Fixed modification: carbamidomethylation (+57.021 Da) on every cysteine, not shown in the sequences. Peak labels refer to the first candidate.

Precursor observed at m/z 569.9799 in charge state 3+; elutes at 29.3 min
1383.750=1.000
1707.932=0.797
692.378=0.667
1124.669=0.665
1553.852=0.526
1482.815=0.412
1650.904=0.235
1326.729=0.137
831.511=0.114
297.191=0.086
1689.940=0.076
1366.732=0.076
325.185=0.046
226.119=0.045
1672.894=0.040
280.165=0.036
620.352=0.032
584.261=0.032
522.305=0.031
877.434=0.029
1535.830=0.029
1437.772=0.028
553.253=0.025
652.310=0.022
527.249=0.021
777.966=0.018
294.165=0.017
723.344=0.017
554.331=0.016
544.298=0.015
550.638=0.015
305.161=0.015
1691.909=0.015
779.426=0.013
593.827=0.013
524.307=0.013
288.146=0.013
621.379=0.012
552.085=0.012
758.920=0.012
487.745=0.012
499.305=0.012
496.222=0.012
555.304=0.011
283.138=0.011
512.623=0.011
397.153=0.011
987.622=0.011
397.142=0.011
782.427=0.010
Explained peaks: 522.305 (y4), 621.379 (y5), 831.511 (y7), 987.622 (y8), 1124.669 (y9), 620.352 (y10²⁺), 1326.729 (y11), 1383.750 (y12), 692.378 (y12²⁺), 1482.815 (y13), 1553.852 (y14), 1650.904 (y15), 226.119 (b3), 325.185 (b4), 584.261 (b7), 877.434 (b9), 487.745 (b10²⁺), 593.827 (b12²⁺), 305.161 (y2-NH3), 554.331 (y9-NH3²⁺), 1366.732 (y12-NH3), 1535.830 (y14-H2O), 297.191 (a4), 1707.932 (precursor), 527.249 (int PAVGSD)
What it could be:
1. GPAVGSDHRPIVVTFR [99%]
Error: -2.2 ppm; Cleavages seen: 12 of 15; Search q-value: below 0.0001; Source protein: Endonuclease/exonuclease/phosphatase family protein (CCNA_01656, A0A0H3C8H1); Taxon: Caulobacter vibrioides; Observed mass: 1706.918 Da; Stretches of unproven order: V13-R16

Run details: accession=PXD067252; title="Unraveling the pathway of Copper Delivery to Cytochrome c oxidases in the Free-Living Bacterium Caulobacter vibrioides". Source organism: Caulobacter vibrioides NA1000. Conditions of this sample: strain: NA1000; material: whole cells. Digestion was done with trypsin. For these measurements the instrument was timsTOF Pro.